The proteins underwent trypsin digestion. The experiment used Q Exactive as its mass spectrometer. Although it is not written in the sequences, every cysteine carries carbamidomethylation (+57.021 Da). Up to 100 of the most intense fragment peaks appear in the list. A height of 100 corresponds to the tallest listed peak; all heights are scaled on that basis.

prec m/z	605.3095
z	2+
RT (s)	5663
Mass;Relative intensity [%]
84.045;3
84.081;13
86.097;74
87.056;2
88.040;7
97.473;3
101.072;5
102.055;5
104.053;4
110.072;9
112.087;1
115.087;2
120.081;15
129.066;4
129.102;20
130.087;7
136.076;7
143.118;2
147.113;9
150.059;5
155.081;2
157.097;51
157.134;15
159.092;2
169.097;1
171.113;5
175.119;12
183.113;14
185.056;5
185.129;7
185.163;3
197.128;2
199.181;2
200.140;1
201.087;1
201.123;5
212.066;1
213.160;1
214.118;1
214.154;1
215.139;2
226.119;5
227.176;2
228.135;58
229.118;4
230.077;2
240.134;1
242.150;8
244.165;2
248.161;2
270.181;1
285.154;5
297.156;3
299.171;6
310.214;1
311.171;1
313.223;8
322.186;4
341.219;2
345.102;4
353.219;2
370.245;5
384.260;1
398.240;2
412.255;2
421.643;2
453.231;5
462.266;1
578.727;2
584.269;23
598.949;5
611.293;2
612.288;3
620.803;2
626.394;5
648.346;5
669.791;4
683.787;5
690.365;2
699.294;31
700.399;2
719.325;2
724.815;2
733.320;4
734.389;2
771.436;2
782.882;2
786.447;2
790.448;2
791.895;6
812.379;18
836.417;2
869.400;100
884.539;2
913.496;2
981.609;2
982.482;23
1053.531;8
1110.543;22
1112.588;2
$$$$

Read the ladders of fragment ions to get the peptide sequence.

The precursor appears at m/z 605.3095 with charge 2+; its neutral mass is 1208.604 Da.

The y ladder begins at 19.018 (water plus a proton) and is read from the C-terminus:
y1 175.119: +156.101 = R
y2 322.186: +147.067 = F
y3 453.231: +131.045 = M
y4 584.269: +131.038 = M
y5 699.294: +115.025 = D
y6 812.379: +113.085 = L/I
y7 869.400: +57.021 = G
y8 982.482: +113.082 = L/I
y9 1053.531: +71.049 = A
y10 1110.543: +57.012 = G
From the end of the y ladder to the whole peptide (MH+): 99.07 = V

From the N-terminus, the b series, with one proton (1.007) as its origin:
b 157.097: +156.090 = a gap that could be R, or G + V
b 228.135: +71.038 = A
b 341.219: +113.084 = L/I
b 398.240: +57.021 = G

With a calculated mass of 1208.605 Da, VGALGLDMMFR is the matched peptide. The steps do not tell L from I, so the letters chosen there are not shown by the ladders.

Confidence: very strong, 99%
Fragment ions:
* 86.097 = L/I immonium
* 88.040 = D immonium
* 101.072 = internal GA-CO
* 104.053 = M immonium
* 112.087 = R-NH3 immonium
* 120.081 = F immonium
* 129.066 = internal GA
* 129.102 = a(2)
* 143.118 = internal LG-CO
* 157.097 = b(2)
* 157.134 = internal AL-CO
* 171.113 = internal LG
* 175.119 = y(1)
* 185.129 = internal AL
* 200.140 = a(3)
* 201.123 = internal LD-CO
* 228.135 = b(3)
* 229.118 = internal LD
* 242.150 = internal GAL
* 299.171 = internal GALG
* 313.223 = a(4)
* 322.186 = y(2)
* 341.219 = b(4)
* 370.245 = a(5)
* 398.240 = b(5)
* 453.231 = y(3)
* 584.269 = y(4)
* 699.294 = y(5)
* 812.379 = y(6)
* 869.400 = y(7)
* 982.482 = y(8)
* 1053.531 = y(9)
* 1110.543 = y(10)